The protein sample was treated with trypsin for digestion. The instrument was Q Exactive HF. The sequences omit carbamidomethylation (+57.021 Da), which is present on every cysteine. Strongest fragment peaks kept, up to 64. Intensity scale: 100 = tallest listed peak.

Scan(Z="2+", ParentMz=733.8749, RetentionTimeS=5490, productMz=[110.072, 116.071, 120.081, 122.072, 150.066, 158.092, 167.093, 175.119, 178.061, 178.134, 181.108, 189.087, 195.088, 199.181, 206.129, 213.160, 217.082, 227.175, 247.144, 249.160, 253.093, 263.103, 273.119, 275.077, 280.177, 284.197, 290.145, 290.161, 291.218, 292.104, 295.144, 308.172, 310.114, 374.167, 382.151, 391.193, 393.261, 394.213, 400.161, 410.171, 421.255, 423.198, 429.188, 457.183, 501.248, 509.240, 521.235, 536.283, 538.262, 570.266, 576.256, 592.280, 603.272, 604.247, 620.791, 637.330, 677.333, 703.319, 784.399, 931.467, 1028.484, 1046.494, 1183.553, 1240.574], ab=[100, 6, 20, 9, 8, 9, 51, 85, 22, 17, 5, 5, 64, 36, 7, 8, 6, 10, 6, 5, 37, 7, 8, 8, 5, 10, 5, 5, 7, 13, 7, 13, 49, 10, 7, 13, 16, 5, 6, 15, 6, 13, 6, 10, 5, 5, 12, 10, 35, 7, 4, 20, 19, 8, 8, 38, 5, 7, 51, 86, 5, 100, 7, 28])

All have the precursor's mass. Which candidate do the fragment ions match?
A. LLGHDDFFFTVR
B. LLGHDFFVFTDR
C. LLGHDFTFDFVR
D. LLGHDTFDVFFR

B

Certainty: 99%
Matched peaks:
110.072  imm(H)
120.081  imm(F)
158.092  y1-NH3
167.093  int(GH-CO)
175.119  y1
189.087  int(TD-CO)
195.088  int(GH)
199.181  a2
217.082  int(TD)
227.175  b2
247.144  int(FV)
253.093  int(HD)
263.103  int(DF)
273.119  y2-NH3
284.197  b3
290.145  y2
295.144  int(FF)
308.172  int(LGH)
310.114  int(GHD)
374.167  y3-NH3
391.193  y3
393.261  a4
394.213  int(FFV)
400.161  int(HDF)
410.171  int(DFF)
421.255  b4
423.198  int(LGHD)
457.183  int(GHDF)
509.240  int(DFFV)
521.235  y4-NH3
536.283  b5
538.262  y4
592.280  y9(2+)
620.791  y10(2+)
637.330  y5
677.333  y11(2+)
784.399  y6
931.467  y7
1028.484  y8-H2O
1046.494  y8
1183.553  y9
1240.574  y10